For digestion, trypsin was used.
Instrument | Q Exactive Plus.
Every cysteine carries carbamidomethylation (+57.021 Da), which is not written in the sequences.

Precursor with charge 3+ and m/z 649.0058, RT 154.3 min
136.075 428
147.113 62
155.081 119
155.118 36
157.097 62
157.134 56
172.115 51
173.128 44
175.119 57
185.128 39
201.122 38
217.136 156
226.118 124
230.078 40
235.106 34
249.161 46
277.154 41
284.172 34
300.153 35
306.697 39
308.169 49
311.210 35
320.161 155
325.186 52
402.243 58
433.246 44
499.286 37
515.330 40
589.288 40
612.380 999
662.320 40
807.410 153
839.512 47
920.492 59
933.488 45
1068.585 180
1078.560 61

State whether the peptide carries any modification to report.
Yes, record carbamylation on the N-terminus.

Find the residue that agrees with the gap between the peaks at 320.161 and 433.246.
Gap: 113.085 | Match: leucine or isoleucine (L/I) | Residue mass: 113.084

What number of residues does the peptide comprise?
Peptide length = 16 residues.

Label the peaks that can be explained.
175.119 y1
402.243 y3
515.330 y4
612.380 y5
306.697 y5(2+)
839.512 y7
1068.585 y9
157.097 b1
320.161 b2
433.246 b3
173.128 internal-TV-CO
201.122 internal-TV
230.078 internal-ND
249.161 internal-YI-CO
277.154 internal-YI
325.186 internal-NIP
136.075 imm(Y)

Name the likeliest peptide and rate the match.
1. [+43.0058]-LYIDETVNDNIPLNLR	85%

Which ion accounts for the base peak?
m/z 612.380 is y5: the last 5 residues (PLNLR), charge 1+.

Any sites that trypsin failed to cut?
Missed sites: 0.

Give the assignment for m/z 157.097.
The peak at m/z 157.097 is assigned to b1, which represents the first residue (L), charge 1+.